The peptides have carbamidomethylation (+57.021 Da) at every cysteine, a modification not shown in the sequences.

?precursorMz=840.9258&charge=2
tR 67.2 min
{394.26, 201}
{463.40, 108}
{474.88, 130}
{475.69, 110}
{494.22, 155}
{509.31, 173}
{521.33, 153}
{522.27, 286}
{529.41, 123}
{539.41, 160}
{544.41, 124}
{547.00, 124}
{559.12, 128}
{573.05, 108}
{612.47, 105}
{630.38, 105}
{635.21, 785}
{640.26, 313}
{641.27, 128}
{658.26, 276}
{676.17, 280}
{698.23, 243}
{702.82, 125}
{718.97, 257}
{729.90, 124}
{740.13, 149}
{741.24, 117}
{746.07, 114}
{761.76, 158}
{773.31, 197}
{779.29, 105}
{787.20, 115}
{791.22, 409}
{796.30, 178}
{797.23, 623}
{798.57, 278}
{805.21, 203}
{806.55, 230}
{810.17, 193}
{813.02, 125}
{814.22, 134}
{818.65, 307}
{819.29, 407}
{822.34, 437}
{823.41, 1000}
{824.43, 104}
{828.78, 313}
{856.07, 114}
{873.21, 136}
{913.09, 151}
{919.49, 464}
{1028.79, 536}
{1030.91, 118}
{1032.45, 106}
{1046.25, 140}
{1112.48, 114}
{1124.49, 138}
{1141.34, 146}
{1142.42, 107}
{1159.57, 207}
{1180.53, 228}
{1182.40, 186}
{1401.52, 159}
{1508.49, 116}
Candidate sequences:
1. GDVNDNFQGVLQNVR[Label:13C(6)], probability 99%
Chemical formula: C64[13C]6H111N23O25
Theoretical neutral mass: 1679.8323 Da
Error: +2.8 ppm
Cleavages seen: 7 of 14
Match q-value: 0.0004
Precursor neutral mass: 1679.837 Da
Fragment annotation: 394.26 y3; 522.27 y4; 635.21 y5; 791.22 y7; 873.21 b8-NH3; 919.49 y8; 1046.25 b10; 1141.34 b11-H2O; 1159.57 b11; 1180.53 y10; 1401.52 b13

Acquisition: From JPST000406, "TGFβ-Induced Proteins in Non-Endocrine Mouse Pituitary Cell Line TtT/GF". Taxonomy: Mus musculus. Proteins were cut into peptides with trypsin. Data acquired on LTQ Orbitrap. Fragment m/z values are accurate only to about 0.5.